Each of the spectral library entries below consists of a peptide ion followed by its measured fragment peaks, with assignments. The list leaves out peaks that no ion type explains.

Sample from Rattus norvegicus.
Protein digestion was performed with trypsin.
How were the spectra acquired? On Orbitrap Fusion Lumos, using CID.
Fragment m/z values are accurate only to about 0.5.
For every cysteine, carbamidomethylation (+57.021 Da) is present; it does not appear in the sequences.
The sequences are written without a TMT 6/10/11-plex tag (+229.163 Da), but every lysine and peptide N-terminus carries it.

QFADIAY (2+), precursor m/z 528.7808
165.05:50 <y1-NH3>
182.09:228 <y1>
253.12:237 <y2>
519.80:337 <p-H2O^2+>
691.38:106 <b4>
804.49:669 <b5>
875.46:999 <b6>
876.46:48 <b6 iso1>
Certainty: 0.98

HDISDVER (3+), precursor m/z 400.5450
175.15:88 <y1>
241.71:230 <b2^2+>
298.26:552 <b3^2+>
303.19:58 <y5^2+>
304.14:86 <y2>
332.72:175 <b4-H2O^2+>
341.78:263 <b4^2+>
367.17:148 <b1>
394.54:576 <p-H2O^3+>
482.21:454 <b2>
483.16:97 <b2 iso1>
513.19:42 <b7^2+>
518.21:338 <y4>
519.26:44 <y4 iso1>
595.25:65 <b3>
605.25:999 <y5>
606.23:212 <y5 iso1>
Certainty: 0.98

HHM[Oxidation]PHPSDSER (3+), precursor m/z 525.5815
326.16:22 <b3^2+>
367.22:21 <b1>
391.22:50 <y3>
443.32:102 <b5^2+>
462.82:56 <y8^2+>
504.33:999 <b2>
505.35:47 <b2 iso1>
519.61:77 <p-H2O^3+>
592.94:87 <b8^2+>
604.78:20 <y10^2+>
651.25:64 <b3>
690.30:148 <y6>
691.38:45 <y6 iso1>
701.01:45 <b10^2+>
924.43:25 <y8>
Certainty: 0.99

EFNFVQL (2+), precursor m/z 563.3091
242.14:149 <y2-H2O>
260.18:244 <y2>
554.39:586 <p-H2O^2+>
767.43:390 <y6 or b4>
866.50:999 <b5>
Certainty: 0.85